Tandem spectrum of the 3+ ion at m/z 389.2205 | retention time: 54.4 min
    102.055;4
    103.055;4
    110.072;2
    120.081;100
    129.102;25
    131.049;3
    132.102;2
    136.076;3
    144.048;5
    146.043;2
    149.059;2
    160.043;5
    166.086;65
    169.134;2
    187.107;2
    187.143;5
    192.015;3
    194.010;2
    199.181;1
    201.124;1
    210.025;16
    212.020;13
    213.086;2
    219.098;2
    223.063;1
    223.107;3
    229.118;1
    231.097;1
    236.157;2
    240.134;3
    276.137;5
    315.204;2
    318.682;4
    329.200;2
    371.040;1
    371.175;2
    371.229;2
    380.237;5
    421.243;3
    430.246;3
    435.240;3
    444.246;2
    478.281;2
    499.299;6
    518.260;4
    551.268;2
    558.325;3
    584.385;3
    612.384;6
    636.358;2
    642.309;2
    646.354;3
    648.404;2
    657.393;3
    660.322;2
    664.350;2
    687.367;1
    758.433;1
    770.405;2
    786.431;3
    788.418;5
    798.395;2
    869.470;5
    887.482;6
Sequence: VKKSDVETIF
Assignment confidence: firm, 98%
Lower-ranked matches: none found
Modifications: none
Chemical formula: C53H88N12O17
Calculated monoisotopic mass: 1164.6390 Da
Error: +0.5 ppm
Matched intensity: 53%
Bond coverage: 5 of 9
Protein's organism: Homo sapiens
Precursor neutral mass: 1164.640 Da
Order not fixed by the main ion series: V1-D5
Labelled peaks: 102.055 is imm(E), 120.081 is imm(F), 166.086 is y1, 201.124 is int(VE-CO), 213.086 is int(ET-H2O), 229.118 is int(VE), 231.097 is int(ET), 329.200 is b6++, 435.240 is b8-H2O++, 444.246 is b8++, 558.325 is b5, 657.393 is b6, 786.431 is b7, 869.470 is b8-H2O, 887.482 is b8

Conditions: Species sampled: Homo sapiens. Conditions of this sample: material: prefrontal cortex, sarkosyl-insoluble filament extract; clinical group: FTLD-TDP type C; extract: sarkosyl-insoluble, chymotrypsin digest; fraction: 3. Cleaved with chymotrypsin. The peptide ions were fragmented by HCD; the mass spectrometer was Q Exactive Plus.